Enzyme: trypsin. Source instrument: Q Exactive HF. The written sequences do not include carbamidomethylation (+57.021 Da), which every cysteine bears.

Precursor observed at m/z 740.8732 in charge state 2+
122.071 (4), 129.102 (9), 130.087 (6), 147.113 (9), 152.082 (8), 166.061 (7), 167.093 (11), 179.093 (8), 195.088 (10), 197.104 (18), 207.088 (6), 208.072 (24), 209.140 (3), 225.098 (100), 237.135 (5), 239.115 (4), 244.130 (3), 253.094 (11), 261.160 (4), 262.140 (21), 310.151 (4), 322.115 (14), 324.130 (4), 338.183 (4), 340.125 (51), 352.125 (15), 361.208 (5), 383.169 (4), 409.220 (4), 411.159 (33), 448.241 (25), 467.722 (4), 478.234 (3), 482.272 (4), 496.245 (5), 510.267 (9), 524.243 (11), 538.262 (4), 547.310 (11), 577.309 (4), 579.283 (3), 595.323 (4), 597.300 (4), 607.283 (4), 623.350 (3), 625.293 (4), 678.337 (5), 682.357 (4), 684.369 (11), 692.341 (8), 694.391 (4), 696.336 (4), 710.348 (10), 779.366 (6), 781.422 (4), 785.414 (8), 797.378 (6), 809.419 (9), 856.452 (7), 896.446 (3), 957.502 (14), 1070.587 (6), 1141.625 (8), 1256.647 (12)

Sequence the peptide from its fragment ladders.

Since the precursor at m/z 740.8732 has charge 2+, its neutral mass is 1479.732 Da.

y series (read from the C-terminus; start 19.018, water plus a proton):
y1 147.113: +128.095 = K
y2 262.140: +115.027 = D
y3 361.208: +99.068 = V
y4 448.241: +87.033 = S
y5 547.310: +99.069 = V
y6 684.369: +137.059 = H
y7 785.414: +101.045 = T
y8 856.452: +71.038 = A
y9 957.502: +101.050 = T
y10 1070.587: +113.085 = L/I
y11 1141.625: +71.038 = A
y12 1256.647: +115.022 = D
Remaining mass between the last y ion and MH+: 224.09 = a gap consistent with H + S

Starting from a proton (1.007), the b series reads from the N-terminus:
b2 225.098: +224.091 = a gap consistent with H + S
b3 340.125: +115.027 = D
b4 411.159: +71.034 = A
b5 524.243: +113.084 = L/I
b6 625.293: +101.050 = T
b7 696.336: +71.043 = A
b8 797.378: +101.042 = T

Reading, N- to C-terminus: (224.091 Da)DALTATHVSVDK (unresolved stretches are given as masses). Leu and Ile weigh the same, so both are written L.

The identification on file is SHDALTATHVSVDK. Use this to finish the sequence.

224.091 = SH (calculated 224.091)
The whole peptide comes to 1479.732 Da, against 1479.732 measured.

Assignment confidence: almost certain, 99%
Matched peaks:
mz,ion
225.10,b2
340.13,b3
411.16,b4
448.24,y4
262.14,y2
197.10,a2
322.12,b3-H2O
957.50,y9
1256.65,y12
524.24,b5
547.31,y5
684.37,y6
253.09,internal HD
147.11,y1
129.10,y1-H2O
1141.63,y11
785.41,y7
856.45,y8
207.09,b2-H2O
130.09,y1-NH3
797.38,b8
1070.59,y10
779.37,b8-H2O
237.14,internal HV
361.21,y3
409.22,internal ATHV
696.34,b7
310.15,internal ATH
239.12,internal TH
597.30,a6
338.18,internal THV
467.72,b9++
625.29,b6
324.13,internal HDA
383.17,a4
607.28,b6-H2O
209.14,internal HV-CO
244.13,y2-H2O